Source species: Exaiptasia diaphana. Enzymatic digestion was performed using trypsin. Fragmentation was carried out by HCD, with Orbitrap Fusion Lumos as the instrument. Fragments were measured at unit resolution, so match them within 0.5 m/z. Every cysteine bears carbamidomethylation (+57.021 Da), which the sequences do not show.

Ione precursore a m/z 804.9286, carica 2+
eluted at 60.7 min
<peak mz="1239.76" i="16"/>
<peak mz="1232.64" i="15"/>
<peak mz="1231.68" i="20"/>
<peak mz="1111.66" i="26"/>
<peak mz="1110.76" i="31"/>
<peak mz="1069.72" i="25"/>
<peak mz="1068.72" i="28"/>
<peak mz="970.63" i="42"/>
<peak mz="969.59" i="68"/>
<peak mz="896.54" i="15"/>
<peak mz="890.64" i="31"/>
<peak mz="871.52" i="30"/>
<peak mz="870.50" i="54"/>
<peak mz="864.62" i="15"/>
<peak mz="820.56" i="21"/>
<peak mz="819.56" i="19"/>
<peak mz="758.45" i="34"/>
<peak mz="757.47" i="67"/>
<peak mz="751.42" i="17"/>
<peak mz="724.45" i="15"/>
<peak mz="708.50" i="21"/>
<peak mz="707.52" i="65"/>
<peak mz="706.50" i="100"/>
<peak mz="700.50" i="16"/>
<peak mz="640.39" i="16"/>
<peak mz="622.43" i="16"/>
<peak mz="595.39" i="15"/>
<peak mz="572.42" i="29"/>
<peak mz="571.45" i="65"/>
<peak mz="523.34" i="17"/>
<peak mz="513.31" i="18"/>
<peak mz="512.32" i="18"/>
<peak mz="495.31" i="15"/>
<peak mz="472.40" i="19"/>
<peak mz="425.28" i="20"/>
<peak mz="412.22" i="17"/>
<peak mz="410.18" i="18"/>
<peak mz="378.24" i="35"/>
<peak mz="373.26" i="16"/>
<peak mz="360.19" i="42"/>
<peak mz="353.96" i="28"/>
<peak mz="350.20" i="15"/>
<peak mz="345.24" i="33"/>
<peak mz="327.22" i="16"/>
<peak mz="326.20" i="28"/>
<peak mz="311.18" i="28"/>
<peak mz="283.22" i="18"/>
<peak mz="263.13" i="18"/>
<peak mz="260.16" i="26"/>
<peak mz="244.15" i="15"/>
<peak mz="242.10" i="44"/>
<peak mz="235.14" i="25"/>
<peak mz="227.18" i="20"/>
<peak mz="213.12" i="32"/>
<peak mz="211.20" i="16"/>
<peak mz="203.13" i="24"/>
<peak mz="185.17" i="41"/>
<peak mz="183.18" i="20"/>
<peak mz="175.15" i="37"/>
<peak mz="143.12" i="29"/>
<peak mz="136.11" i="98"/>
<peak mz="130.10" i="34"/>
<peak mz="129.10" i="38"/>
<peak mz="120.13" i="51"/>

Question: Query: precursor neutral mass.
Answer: Result 1607.843 Da; calc: (m/z − 1.00728) × 2.

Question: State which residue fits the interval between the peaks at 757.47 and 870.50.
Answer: Between the peaks lies a gap of 113.03, matching leucine or isoleucine (L/I), for which the residue mass is 113.08.

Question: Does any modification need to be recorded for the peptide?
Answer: Nope.

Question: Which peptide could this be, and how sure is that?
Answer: ETFYVVLGEPEVVK
Match confidence: almost certain, 99%
Also possible: none in contention

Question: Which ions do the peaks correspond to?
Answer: 120.13 [immonium F], 129.10 [y1-H2O], 136.11 [immonium Y], 203.13 [a2], 213.12 [b2-H2O], 345.24 [y3], 350.20 [a3], 360.19 [b3-H2O], 378.24 [b3], 513.31 [a4], 523.34 [b4-H2O], 571.45 [y5], 572.42 [y5 isotope], 622.43 [b5-H2O], 640.39 [b5], 700.50 [y6], 757.47 [y7], 758.45 [y7 isotope], 870.50 [y8], 871.52 [y8 isotope], 969.59 [y9], 970.63 [y9 isotope], 1068.72 [y10], 1231.68 [y11], 1232.64 [y11 isotope]

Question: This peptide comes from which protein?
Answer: Calx-beta domain-containing protein (A0A913Y4U1), residues 614 to 627.